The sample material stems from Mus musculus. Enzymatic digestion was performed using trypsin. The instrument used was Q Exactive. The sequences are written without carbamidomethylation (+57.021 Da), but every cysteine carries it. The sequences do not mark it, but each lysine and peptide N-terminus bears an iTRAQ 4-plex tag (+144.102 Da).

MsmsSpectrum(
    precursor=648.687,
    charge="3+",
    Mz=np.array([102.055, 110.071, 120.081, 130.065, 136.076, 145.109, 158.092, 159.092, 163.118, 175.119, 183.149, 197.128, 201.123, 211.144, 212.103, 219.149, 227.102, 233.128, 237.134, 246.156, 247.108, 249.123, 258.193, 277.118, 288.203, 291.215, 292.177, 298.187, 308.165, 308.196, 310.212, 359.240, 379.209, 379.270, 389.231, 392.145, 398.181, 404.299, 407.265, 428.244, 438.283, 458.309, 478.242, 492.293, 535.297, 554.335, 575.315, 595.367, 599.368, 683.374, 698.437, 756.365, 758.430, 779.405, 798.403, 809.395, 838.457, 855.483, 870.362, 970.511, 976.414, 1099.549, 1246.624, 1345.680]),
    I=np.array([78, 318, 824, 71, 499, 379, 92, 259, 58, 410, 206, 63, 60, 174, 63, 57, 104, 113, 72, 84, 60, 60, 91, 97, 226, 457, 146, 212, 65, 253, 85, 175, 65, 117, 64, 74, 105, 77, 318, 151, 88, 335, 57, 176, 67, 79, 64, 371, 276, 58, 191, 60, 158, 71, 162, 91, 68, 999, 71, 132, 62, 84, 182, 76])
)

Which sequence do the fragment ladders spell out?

Precursor neutral mass is 1943.039 Da (m/z 648.687, charge state 3+).

The y ladder begins at 19.018 (water plus a proton) and is read from the C-terminus:
y1 175.119: +156.101 = R
y2 288.203: +113.084 = L/I
y3 359.240: +71.037 = A
y4 458.309: +99.069 = V
y5 595.367: +137.058 = H
y6 758.430: +163.063 = Y
y7 855.483: +97.053 = P
y8 970.511: +115.028 = D
y9 1099.549: +129.038 = E
y10 1246.624: +147.075 = F
y11 1345.680: +99.056 = V
Delta mass, final y ion to intact peptide (MH+): 598.37 = residues left unassigned

Beginning at a proton (1.007), read the b ions from the N-terminus:
b1 292.177: +291.170 = F with the terminal +144.10
b2 389.231: +97.054 = P
b4 599.368: +210.137 = possibly L/I + P
b5 698.437: +99.069 = V

That gives FP[210.137 Da]VFEDPYHVALR; these steps do not settle the rest. Leu and Ile weigh the same, so both are written L.

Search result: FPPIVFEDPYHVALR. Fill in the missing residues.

210.137 = PI (calculated 210.137)
Its calculated mass is 1943.043 Da, and the precursor gives 1943.039.

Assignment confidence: 99%
Identified fragments: 102.055 = Imm-E, 110.071 = Imm-H, 120.081 = Imm-F, 136.076 = Imm-Y, 145.109 = cleaved tag, 158.092 = y1-NH3, 175.119 = y1, 183.149 = PI-CO internal, 211.144 = PI internal, 237.134 = HV internal, 249.123 = FE-CO internal, 277.118 = FE internal, 288.203 = y2, 292.177 = b1, 298.187 = y5++, 308.196 = PPI internal, 310.212 = PIV internal, 359.240 = y3, 389.231 = b2, 392.145 = FED internal, 398.181 = PYH internal, 407.265 = PPIV internal, 428.244 = y7++, 458.309 = y4, 554.335 = PPIVF internal, 595.367 = y5, 599.368 = b4, 683.374 = PPIVFE internal, 698.437 = b5, 758.430 = y6, 838.457 = y7-NH3, 855.483 = y7, 970.511 = y8, 1099.549 = y9, 1246.624 = y10, 1345.680 = y11